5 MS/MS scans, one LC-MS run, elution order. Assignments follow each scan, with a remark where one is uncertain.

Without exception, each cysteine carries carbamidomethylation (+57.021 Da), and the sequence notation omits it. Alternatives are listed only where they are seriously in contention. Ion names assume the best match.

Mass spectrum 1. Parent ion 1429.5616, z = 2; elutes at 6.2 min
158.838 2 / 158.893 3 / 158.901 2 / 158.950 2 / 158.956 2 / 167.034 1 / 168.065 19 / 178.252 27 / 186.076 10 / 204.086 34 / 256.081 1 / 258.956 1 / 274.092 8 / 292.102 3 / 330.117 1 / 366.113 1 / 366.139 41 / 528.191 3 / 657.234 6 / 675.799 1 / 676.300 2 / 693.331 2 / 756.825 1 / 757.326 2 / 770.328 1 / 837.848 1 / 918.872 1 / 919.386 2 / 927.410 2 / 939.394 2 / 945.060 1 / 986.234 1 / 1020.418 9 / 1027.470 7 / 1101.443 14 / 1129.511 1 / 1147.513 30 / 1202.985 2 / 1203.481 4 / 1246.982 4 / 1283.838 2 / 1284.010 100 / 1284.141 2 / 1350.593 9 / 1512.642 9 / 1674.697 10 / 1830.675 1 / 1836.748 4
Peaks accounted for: y6 (693.33), b7 (770.33), y6-17 (676.30), oxonium HexNAc-2H2O (168.07), oxonium HexNAc-H2O (186.08), oxonium HexNAc (204.09), oxonium NeuAc-H2O (274.09), oxonium NeuAc (292.10), oxonium HexHexNAc (366.14), oxonium Hex2HexNAc (528.19), oxonium HexHexNAcNeuAc (657.23), Y2^2+ (675.80), Y3^2+ (756.83), Y4^2+ (837.85), Y5^2+ (918.87), Y1 (1147.51), Y2 (1350.59), Y3 (1512.64), Y4 (1674.70), Y5 (1836.75), Y3^2+ M+1 (757.33)
Plausible peptides:
1. HN[Glycan:HexNAc4Hex5NeuAc1]STGCLR 0.90
Mass error: +0.8 ppm
Backbone bonds with an ion: 2 of 7

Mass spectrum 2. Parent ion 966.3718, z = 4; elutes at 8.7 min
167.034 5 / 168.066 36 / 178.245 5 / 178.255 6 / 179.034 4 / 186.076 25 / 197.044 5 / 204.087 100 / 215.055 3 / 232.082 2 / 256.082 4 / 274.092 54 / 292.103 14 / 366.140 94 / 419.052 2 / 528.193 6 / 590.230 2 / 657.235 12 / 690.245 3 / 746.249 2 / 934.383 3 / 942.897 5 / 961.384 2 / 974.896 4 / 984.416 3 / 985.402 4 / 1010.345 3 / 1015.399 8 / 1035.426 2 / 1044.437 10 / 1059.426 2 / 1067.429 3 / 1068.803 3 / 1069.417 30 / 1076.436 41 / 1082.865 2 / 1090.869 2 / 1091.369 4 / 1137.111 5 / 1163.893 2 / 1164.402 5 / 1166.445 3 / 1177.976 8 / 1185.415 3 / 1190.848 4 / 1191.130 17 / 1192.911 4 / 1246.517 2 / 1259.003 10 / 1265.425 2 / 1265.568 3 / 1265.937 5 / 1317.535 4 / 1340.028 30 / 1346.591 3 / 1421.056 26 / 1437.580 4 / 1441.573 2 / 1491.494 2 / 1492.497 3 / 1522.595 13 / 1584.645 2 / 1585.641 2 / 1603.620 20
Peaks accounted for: none made
Plausible peptides: unassigned

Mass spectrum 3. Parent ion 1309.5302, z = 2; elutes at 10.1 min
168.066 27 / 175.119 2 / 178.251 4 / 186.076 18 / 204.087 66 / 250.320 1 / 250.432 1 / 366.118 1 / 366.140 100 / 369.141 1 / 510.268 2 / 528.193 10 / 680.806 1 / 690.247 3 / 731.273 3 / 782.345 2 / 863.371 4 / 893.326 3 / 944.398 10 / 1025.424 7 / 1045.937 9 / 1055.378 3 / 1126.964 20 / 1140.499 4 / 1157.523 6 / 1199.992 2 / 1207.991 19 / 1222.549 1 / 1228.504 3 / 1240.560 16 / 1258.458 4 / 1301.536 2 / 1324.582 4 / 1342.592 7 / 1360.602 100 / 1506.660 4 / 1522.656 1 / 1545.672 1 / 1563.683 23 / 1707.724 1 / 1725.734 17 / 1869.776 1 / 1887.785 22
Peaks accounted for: y1 (175.12), y4 (510.27), b3-18 (369.14), oxonium HexNAc-2H2O (168.07), oxonium HexNAc-H2O (186.08), oxonium HexNAc (204.09), oxonium HexHexNAc (366.14), oxonium Hex2HexNAc (528.19), Y1^2+ (680.81), Y2^2+ (782.35), Y3^2+ (863.37), Y4^2+ (944.40), Y5^2+ (1025.42), Y0 (1157.52), Y1 (1360.60), Y2 (1563.68), Y3 (1725.73), Y4 (1887.79)
Plausible peptides:
1. EEQFNSTFR, glycosylated (about 1461 Da of glycan, composition uncertain) 0.90

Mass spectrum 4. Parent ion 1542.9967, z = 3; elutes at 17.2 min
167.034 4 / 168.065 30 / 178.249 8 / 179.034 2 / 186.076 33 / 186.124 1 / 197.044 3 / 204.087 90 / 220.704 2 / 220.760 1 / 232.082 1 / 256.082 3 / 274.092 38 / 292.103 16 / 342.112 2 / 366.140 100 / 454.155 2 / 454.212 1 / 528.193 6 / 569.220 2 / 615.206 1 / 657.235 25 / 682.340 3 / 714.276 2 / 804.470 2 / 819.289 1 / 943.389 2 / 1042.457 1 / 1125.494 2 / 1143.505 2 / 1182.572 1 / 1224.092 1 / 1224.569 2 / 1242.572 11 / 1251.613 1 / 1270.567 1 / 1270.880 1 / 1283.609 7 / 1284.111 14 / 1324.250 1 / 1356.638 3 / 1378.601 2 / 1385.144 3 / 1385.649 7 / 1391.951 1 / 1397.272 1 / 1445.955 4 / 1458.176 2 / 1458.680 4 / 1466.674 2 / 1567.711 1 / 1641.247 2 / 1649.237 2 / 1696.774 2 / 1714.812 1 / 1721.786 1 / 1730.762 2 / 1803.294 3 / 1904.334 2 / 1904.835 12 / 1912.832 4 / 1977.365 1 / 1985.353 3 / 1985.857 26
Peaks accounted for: none made
Plausible peptides: unidentified

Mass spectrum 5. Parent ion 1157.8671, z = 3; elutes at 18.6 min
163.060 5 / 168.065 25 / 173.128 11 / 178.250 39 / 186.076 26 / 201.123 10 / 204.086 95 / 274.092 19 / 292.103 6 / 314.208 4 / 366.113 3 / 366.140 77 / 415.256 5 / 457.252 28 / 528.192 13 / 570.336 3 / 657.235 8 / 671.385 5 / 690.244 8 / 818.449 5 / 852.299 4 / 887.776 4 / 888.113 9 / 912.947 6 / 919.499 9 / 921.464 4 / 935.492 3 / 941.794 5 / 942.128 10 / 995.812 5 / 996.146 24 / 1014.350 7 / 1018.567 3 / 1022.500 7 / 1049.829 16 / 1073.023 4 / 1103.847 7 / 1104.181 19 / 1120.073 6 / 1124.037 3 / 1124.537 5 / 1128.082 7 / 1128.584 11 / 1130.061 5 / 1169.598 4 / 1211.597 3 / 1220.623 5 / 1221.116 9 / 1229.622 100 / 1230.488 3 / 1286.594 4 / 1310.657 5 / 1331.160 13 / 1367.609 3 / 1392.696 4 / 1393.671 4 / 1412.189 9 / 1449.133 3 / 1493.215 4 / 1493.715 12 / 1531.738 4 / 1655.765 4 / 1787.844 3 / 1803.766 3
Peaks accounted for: y4 (457.25), y5 (570.34), y6 (671.39), y7 (818.45), y8 (919.50), y9 (1018.57), b2 (201.12), b3 (314.21), b4 (415.26), b9 (935.49), a2 (173.13), oxonium HexNAc-2H2O (168.07), oxonium HexNAc-H2O (186.08), oxonium HexNAc (204.09), oxonium HexHexNAc (366.14), oxonium Hex2HexNAc (528.19), Y2^3+ (887.78), Y3^3+ (941.79), Y4^3+ (995.81), Y5^3+ (1049.83), Y0^2+ (1128.08), Y1^2+ (1229.62), Y2^2+ (1331.16), Y3^2+ (1412.19), Y4^2+ (1493.22), Y2^3+ M+1 (888.11), Y3^3+ M+1 (942.13), Y0^2+ M+1 (1128.58), Y4^2+ M+1 (1493.72)
Plausible peptides:
1. TVLTPATNHMGNVTFTIPANR carrying about 1216 Da of N-glycan of unsettled composition 0.90

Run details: The sample was obtained from Homo sapiens. Digestion of the proteins employed trypsin. Instrument and fragmentation method: Orbitrap Fusion Lumos, HCD.